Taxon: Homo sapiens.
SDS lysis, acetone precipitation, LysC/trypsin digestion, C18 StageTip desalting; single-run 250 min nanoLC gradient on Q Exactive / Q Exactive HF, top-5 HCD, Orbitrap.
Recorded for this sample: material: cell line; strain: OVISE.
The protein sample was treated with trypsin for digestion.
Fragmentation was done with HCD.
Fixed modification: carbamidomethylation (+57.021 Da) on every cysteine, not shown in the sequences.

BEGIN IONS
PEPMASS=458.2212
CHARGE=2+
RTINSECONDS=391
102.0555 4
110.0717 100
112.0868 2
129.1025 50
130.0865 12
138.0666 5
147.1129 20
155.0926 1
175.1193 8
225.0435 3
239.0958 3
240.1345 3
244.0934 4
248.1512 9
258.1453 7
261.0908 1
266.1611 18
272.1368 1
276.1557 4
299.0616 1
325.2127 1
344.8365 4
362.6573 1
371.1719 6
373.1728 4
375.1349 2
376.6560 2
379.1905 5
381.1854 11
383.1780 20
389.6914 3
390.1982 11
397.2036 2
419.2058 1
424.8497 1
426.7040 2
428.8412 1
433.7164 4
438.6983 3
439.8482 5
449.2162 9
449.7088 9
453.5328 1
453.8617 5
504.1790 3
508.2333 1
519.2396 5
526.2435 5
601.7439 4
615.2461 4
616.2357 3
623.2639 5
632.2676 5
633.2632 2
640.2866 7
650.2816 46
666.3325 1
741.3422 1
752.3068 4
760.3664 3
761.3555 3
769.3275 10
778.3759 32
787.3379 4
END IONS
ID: HKMENEK - 0.99
Modified residues: none; Chemical formula: C37H62N12O13S; Calculated monoisotopic mass: 914.4280 Da; Bonds covered: 6 of 6
Peak identities:
mz,ion
102.0555,imm(E)
110.0717,imm(H)
129.1025,y1-H2O
130.0865,y1-NH3
147.1129,y1
244.0934,int. EN
248.1512,b2-H2O
258.1453,y2-H2O
261.0908,int. ME
266.1611,b2
276.1557,y2
373.1728,y3-NH3
375.1349,int. MEN
376.6560,b6-NH3^2
379.1905,b3-H2O
389.6914,y6^2
390.1982,y3
397.2036,b3
449.2162,parent-H2O^2
449.7088,parent-NH3^2
504.1790,int. MENE
508.2333,b4-H2O
519.2396,y4
526.2435,b4
623.2639,b5-NH3
632.2676,y5-H2O
640.2866,b5
650.2816,y5
752.3068,b6-NH3
760.3664,y6-H2O
761.3555,y6-NH3
769.3275,b6
778.3759,y6